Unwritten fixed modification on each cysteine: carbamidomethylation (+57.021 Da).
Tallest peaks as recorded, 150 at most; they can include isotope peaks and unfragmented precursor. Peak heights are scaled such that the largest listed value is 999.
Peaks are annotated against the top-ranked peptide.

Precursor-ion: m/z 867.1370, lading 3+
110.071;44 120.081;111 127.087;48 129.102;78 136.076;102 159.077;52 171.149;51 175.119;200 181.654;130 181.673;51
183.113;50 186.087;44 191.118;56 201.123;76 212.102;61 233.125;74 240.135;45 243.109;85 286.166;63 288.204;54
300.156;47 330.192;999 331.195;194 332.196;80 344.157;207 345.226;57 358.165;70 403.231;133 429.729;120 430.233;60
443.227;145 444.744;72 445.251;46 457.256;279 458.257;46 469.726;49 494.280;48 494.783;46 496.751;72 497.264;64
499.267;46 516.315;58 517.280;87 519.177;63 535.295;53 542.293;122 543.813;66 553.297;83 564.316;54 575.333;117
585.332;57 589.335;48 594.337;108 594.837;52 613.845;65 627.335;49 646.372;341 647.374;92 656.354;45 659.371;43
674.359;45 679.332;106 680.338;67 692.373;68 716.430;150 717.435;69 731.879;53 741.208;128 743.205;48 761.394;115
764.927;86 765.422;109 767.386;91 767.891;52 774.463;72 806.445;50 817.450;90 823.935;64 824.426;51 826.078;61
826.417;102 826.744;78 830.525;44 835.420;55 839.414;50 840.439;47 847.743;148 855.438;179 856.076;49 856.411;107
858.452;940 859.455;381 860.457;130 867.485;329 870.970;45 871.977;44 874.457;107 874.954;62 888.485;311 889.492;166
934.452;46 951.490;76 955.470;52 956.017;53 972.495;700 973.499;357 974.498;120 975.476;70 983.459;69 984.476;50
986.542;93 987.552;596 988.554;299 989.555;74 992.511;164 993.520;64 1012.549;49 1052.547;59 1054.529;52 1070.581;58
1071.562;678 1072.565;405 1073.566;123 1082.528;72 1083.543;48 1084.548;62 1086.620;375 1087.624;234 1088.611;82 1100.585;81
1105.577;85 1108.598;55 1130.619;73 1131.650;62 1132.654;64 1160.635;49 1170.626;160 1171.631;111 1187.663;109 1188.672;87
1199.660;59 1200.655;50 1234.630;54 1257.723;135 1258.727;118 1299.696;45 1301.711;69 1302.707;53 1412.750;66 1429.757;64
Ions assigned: 175.119 is y1 +R; 288.204 is y2 +L; 575.333 is y5 +GMV; 646.372 is y6 +A; 761.394 is y7 +D; 858.452 is y8 +P; 429.729 is y8^2; 972.495 is y9 +N; 1071.562 is y10 +V; 1170.626 is y11 +V; 1412.750 is y14 +GGQ; 589.335 is b5; 817.450 is b7 +DL; 888.485 is b8 +A; 444.744 is b8^2; 987.552 is b9 +V; 494.280 is b9^2; 1086.620 is b10 +V; 543.813 is b10^2; 1187.663 is b11 +T; 594.337 is b11^2; 1301.711 is b13 +GG; 1429.757 is b14 +Q; 764.927 is b15^2 +V; 840.439 is y8-18; 955.470 is y9-17; 1054.529 is y10-17; 183.113 is b2-17; 286.166 is b5-18^2; 535.295 is b10-17^2; 585.332 is b11-18^2; 613.845 is b12-18^2; 159.077 is int. TG; 186.087 is int. GQ; 201.123 is int. VT; 212.102 is int. NP; 243.109 is int. GGQ; 300.156 is int. DLA; 332.196 is int. AFL; 344.157 is int. TGGQ; 120.081 is imm(F); 430.233 is y8^2 iso1; 494.783 is b9^2 iso1; 594.837 is b11^2 iso1; 647.374 is y6 iso1; 765.422 is b15^2 iso1; 859.455 is y8 iso1; 860.457 is y8 iso2; 889.492 is b8 iso1; 973.499 is y9 iso1; 974.498 is y9 iso2; 988.554 is b9 iso1; 989.555 is b9 iso2; 1072.565 is y10 iso1; 1073.566 is y10 iso2; 1087.624 is b10 iso1; 1171.631 is y11 iso1; 1188.672 is b11 iso1; 1302.707 is b13 iso1
Top hit: KAFLEDLAVVTGGQVVNPDAGMVLR
Probability correct: 99%
Close rivals: none in contention
Elemental formula: C115H191N31O35S
Explained intensity: 54%
Bond coverage: 16 of 24
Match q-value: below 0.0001
Neutral mass: 2598.389 Da
Stretches of unproven order: K1-E5, D6-L7, G21-V23

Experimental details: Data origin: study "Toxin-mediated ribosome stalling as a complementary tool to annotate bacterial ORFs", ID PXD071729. Species of origin: Mycobacterium tuberculosis H37Rv. Enzyme used for proteolysis: trypsin. MS/MS acquired on Orbitrap Eclipse.